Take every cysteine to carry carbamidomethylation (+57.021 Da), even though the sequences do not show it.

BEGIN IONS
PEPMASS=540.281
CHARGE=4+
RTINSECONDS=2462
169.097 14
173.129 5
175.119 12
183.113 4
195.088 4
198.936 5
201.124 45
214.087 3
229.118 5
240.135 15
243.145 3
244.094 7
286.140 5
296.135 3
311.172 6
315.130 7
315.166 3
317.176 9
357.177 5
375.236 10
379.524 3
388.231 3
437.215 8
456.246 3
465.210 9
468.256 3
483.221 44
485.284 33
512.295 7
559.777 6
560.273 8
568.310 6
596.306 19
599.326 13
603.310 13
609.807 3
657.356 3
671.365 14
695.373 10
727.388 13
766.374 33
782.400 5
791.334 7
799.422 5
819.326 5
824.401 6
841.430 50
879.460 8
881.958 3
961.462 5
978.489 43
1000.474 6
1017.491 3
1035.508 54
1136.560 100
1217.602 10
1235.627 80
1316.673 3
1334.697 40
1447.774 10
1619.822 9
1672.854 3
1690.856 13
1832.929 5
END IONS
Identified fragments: 1136.560: y10; 1235.627: y11; 1035.508: y9; 841.430: y7; 201.124: a2; 483.221: internal-PAAAGD; 978.489: y8; 1334.697: y12; 596.306: b7; 240.135: internal-PAA; 169.097: internal-PA; 1690.856: y16; 599.326: y5; 727.388: y6; 175.119: y1; 1447.774: y13; 375.236: y3; 1619.822: y15; 560.273: y10-NH3^2+; 512.295: y4; 315.130: internal-AAGD; 244.094: internal-AGD; 311.172: internal-PAAA; 568.310: a7; 559.777: y10-H2O^2+; 961.462: y8-NH3; 229.118: b2; 286.140: internal-GDI; 1832.929: y18; 357.177: internal-AGDI; 195.088: internal-GH; 379.524: y10^3+; 296.135: internal-TGH; 1316.673: y12-H2O; 1017.491: y9-H2O; 609.807: y11-NH3^2+; 1672.854: y16-H2O
Sequence: DLPAAAGDIVVTGHNQSHSIR
Confidence in the match: 99%
Theoretical neutral mass: 2157.0927 Da; Cleavages seen: 17 of 20; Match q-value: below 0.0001; Stretches of unproven order: D1-L2, S19-I20
Probably mixed in: FM[Oxidation]AHCGVQWPNVR/3 at m/z 539.92, with 388.231: y3; 485.284: y4; 671.365: y5; 799.422: y6; 819.326: b7

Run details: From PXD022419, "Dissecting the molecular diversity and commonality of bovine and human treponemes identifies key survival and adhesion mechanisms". Recorded for this sample: organism: Treponema phagedenis; material: cell pellet. Digested with trypsin. Instrument: Q Exactive.